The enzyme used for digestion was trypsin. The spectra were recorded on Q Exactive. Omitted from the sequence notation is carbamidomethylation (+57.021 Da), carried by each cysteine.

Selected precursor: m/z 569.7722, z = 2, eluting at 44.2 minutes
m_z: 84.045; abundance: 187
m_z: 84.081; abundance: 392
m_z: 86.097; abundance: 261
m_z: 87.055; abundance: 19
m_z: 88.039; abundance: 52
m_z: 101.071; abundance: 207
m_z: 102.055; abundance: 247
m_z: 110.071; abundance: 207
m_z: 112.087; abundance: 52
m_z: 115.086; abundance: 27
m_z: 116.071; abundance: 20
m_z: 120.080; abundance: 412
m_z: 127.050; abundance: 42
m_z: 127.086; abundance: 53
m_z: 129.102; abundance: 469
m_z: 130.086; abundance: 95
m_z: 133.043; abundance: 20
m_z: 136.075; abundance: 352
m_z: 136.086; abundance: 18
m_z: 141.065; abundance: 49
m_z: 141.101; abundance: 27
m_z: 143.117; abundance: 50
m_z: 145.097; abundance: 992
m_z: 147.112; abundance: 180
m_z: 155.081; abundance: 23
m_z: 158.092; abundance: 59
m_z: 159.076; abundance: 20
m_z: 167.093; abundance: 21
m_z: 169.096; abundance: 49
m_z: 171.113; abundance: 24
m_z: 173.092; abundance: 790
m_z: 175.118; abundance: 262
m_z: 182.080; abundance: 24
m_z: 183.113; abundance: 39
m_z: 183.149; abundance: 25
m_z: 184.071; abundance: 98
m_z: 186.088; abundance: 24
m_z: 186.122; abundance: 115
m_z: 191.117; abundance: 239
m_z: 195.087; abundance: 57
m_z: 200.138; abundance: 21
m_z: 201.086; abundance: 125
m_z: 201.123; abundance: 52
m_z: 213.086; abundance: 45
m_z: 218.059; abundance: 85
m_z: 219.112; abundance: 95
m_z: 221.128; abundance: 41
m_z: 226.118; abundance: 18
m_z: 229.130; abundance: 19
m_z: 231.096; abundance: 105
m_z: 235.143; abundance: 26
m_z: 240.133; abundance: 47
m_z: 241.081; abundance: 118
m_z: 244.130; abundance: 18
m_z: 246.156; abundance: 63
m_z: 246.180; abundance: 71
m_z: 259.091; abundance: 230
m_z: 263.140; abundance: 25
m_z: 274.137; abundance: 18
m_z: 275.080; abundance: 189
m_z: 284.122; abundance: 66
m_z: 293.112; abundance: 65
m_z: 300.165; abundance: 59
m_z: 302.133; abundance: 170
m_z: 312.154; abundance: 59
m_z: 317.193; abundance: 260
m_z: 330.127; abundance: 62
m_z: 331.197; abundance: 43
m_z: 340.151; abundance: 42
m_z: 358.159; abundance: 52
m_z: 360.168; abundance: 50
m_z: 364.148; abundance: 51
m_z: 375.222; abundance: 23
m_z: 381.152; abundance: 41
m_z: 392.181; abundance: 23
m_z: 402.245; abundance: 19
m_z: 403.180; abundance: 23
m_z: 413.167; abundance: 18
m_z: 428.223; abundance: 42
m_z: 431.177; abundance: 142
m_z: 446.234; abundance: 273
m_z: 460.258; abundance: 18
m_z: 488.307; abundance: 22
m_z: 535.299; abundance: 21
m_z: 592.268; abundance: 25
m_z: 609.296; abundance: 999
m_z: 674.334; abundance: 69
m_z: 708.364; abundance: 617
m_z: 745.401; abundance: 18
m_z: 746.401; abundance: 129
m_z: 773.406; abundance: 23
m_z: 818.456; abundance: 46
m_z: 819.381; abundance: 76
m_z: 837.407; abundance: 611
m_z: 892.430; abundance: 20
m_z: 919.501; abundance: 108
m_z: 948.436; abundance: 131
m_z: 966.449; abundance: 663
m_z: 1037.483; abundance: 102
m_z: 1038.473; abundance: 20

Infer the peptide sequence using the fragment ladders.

The precursor, m/z 569.7722 with charge state 2+, has neutral mass 1137.530 Da.

From the C-terminus, the y series, with water plus one proton (19.018) as its origin:
y1 175.118: +156.100 = R
y2 246.156: +71.038 = A
y3 317.193: +71.037 = A
y4 446.234: +129.041 = E
y5 609.296: +163.062 = Y
y6 708.364: +99.068 = V
y7 837.407: +129.043 = E
y8 966.449: +129.042 = E
y9 1037.483: +71.034 = A
Step from the last y ion to MH+: 101.05 = T

The b series is read from the N-terminus and starts from a proton (1.007):
b2 173.092: +172.085 = perhaps A + T (order unknown)
b3 302.133: +129.041 = E
b4 431.177: +129.044 = E

Sequence matched: TAEEVYEAAR (theoretical mass 1137.530 Da).

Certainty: confident
Identified fragments:
immonium E-18 84.045
immonium E 102.055
immonium R-17 112.087
immonium Y 136.075
a2 145.097
b2-18 155.081
y1-17 158.092
b2 173.092
y1 175.118
internal-AE 201.086
y2-17 229.130
internal-EE-28 231.096
internal-VY-28 235.143
internal-EE-18 241.081
y2 246.156
internal-EE 259.091
internal-VY 263.140
a3 274.137
b3-18 284.122
internal-YE 293.112
y3-17 300.165
b3 302.133
y3 317.193
internal-AEE 330.127
internal-EEV-18 340.151
internal-EEV 358.159
internal-YEA 364.148
internal-EVY 392.181
a4 403.180
b4-18 413.167
y4-18 428.223
b4 431.177
y4 446.234
y5-17 592.268
y5 609.296
y6 708.364
y7 837.407
y8-18 948.436
y8 966.449
y9 1037.483